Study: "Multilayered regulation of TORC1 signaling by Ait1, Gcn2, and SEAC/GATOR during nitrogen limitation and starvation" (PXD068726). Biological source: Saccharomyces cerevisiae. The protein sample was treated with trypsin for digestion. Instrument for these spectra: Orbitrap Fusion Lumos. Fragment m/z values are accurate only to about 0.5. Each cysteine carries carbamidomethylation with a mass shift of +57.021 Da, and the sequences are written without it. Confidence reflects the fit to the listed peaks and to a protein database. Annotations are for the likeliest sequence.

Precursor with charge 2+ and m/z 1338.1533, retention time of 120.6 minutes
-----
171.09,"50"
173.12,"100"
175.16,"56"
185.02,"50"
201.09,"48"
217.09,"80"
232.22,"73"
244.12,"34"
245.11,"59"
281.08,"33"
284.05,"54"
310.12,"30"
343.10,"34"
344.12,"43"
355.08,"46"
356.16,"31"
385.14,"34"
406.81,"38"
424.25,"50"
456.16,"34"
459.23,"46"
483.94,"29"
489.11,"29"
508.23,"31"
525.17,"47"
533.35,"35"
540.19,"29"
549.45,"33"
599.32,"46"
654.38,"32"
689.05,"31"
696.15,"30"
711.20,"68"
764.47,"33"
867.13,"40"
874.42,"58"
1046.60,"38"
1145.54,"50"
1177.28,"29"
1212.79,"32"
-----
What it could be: not identified